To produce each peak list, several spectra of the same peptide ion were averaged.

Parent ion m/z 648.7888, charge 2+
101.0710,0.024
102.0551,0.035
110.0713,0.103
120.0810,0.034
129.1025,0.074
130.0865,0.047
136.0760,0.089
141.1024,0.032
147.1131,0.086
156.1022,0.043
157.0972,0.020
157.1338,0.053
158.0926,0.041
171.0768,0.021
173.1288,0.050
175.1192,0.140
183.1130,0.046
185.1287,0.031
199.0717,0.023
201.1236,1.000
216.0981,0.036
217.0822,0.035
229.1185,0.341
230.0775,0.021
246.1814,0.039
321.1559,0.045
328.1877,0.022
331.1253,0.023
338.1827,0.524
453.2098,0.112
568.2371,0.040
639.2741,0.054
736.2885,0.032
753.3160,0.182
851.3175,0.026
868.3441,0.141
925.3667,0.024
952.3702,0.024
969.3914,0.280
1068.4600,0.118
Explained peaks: 175.1192 = y1 +R, 338.1827 = y2 +Y, 453.2098 = y3 +D, 568.2371 = y4 +D, 639.2741 = y5 +A, 753.3160 = y6 +N, 868.3441 = y7 +D, 969.3914 = y8 +T, 1068.4600 = y9 +V, 229.1185 = b2 +DI, 328.1877 = b3 +V, 158.0926 = y1-17, 321.1559 = y2-17, 736.2885 = y6-17, 851.3175 = y7-17, 952.3702 = y8-17, 201.1236 = a2, 199.0717 = TD-18 internal, 217.0822 = TD internal, 230.0775 = DN internal, 331.1253 = TDN internal, 136.0760 = Imm-Y
Sequence: DIVTDNADDYR (very high, 99%)
Mods: none; Molecular formula: C53H81N15O23; Cleavages seen: 9 of 10; From protein: Methyl-accepting chemotaxis protein II (tar, P07017); Position in protein: 178-188; Protein's organism: Escherichia coli; Residues whose order the peaks leave open: D1-I2

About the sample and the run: Taxonomy: Escherichia coli. Spectra were acquired by HCD fragmentation.